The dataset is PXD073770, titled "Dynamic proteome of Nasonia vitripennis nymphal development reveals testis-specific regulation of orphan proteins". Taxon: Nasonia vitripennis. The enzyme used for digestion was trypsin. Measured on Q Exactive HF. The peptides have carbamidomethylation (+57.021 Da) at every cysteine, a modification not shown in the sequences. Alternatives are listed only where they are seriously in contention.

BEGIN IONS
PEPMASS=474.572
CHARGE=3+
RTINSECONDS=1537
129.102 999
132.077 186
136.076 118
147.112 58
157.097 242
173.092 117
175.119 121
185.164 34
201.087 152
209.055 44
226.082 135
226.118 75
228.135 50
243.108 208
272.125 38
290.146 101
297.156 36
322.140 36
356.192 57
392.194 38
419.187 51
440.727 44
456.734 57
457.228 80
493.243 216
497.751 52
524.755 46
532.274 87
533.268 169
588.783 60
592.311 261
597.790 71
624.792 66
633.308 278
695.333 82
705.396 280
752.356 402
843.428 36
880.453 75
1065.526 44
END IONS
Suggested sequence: GVAEANKGYLEDR [0.99]
Theoretical neutral mass: 1420.6947 Da; Intensity explained: 65%; Organism: Nasonia vitripennis; Precursor neutral mass: 1420.694 Da; Residues whose order the peaks leave open: G1-V2
Interpreted peaks: 129.102 is a2, 752.356 is y6, 633.308 is y11++, 157.097 is b2, 533.268 is y9++, 201.087 is internal AE, 175.119 is y1, 136.076 is imm(Y), 173.092 is internal AE-CO, 290.146 is y2, 532.274 is y4, 695.333 is y5, 880.453 is y7, 597.790 is y10++, 624.792 is y11-NH3++, 588.783 is y10-H2O++, 497.751 is y8++, 419.187 is y3, 228.135 is b3, 524.755 is y9-NH3++, 1065.526 is y9, 440.727 is y7++, 272.125 is internal AEA
Apparently also in the isolation window: NQLVTNMK (2+), giving 147.112 is y1, 243.108 is b2, 356.192 is b3, 392.194 is y3, 493.243 is y4, 592.311 is y5, 705.396 is y6